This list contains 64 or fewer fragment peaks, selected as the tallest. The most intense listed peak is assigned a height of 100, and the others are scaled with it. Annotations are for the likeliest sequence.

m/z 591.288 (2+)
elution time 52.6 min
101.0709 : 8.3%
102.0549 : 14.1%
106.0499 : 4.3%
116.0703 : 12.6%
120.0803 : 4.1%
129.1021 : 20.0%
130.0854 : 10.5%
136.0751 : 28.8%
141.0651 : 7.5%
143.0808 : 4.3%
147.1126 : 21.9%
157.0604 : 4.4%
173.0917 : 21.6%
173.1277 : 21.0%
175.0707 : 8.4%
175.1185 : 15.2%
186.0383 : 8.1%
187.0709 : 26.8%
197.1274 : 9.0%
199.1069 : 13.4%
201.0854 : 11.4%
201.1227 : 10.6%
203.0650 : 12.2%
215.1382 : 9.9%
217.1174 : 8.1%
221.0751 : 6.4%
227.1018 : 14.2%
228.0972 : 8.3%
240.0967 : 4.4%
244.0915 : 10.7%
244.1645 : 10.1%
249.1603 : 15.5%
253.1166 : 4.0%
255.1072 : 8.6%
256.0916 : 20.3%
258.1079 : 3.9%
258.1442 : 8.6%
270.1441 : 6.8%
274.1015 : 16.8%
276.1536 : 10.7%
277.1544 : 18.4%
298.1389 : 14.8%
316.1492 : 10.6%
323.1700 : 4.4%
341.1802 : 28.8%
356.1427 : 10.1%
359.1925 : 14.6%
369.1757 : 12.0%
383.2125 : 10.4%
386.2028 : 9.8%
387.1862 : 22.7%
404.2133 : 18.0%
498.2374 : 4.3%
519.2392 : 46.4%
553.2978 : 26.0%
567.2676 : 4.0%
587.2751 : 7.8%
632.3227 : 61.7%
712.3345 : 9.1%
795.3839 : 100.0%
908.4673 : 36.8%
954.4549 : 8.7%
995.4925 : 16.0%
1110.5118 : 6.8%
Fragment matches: 101.07 is immonium Q, 102.05 is immonium E, 129.10 is y1-H2O, 130.09 is y1-NH3, 136.08 is immonium Y, 147.11 is y1, 173.13 is int(SL-CO), 175.07 is int(N[Deamidated]S-CO), 187.07 is b2, 201.12 is int(SL), 203.07 is int(N[Deamidated]S), 240.10 is int(QE-H2O), 244.09 is int(DQ), 249.16 is int(LY-CO), 256.09 is b3-H2O, 258.11 is int(QE), 258.14 is y2-H2O, 274.10 is b3, 276.15 is y2, 277.15 is int(LY), 298.14 is int(N[Deamidated]SL-H2O), 316.15 is int(N[Deamidated]SL), 359.19 is a4, 369.18 is b4-H2O, 386.20 is y3-H2O, 387.19 is b4, 404.21 is y3, 519.24 is y4, 632.32 is y5, 795.38 is y6, 908.47 is y7, 995.49 is y8, 1110.51 is y9
Proposed sequence: AN[Deamidated]SLYIDQEK (99%)
Formula: C51H80N12O20 | Theoretical neutral mass: 1180.5612 Da | Matched intensity: 68% | Bonds covered: 9 of 9 | Protein match: Tektin-3 (TEKT3, Q9BXF9) | Location: 463-472 | Protein's organism: Homo sapiens | Observed mass: 1180.561 Da

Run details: The sample comes from Homo sapiens. Recorded for this sample: material: ejaculated spermatozoa. The digesting enzyme was trypsin. Precursors were fragmented using HCD.